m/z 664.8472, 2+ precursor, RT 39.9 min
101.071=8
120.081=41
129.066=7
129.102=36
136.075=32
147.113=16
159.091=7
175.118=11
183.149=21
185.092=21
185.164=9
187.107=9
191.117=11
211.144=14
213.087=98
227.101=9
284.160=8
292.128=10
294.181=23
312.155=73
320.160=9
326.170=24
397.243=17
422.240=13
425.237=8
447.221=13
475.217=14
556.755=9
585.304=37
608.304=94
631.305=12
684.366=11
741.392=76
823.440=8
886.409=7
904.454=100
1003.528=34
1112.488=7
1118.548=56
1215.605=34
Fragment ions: imm(Q) = 101.071 | imm(F) = 120.081 | y1-H2O+ = 129.102 | imm(Y) = 136.075 | y1+ = 147.113 | a2+ = 183.149 | internal PD-CO = 185.092 | b2+ = 211.144 | internal PD = 213.087 | internal YQ = 292.128 | y2+ = 294.181 | internal PDV = 312.155 | internal VYG = 320.160 | b3+ = 326.170 | a4+ = 397.243 | y3+ = 422.240 | b4+ = 425.237 | internal PDVY = 475.217 | y4+ = 585.304 | y10++ = 608.304 | internal PDVYGV = 631.305 | y5+ = 684.366 | y6+ = 741.392 | y7+ = 904.454 | y8+ = 1003.528 | y9+ = 1118.548 | y10+ = 1215.605
Sequences that fit:
1. IPDVYGVYQFK [99%]
Formula: C65H93N13O17
Monoisotopic mass: 1327.6812 Da
Bond coverage: 10 of 10
Order not fixed by the main ion series: none

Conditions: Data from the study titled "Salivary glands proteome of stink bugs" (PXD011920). The sample: material: salivary glands (mature females); extract: soluble protein, trypsin digest. The protease here was trypsin. Measured on Q Exactive Plus.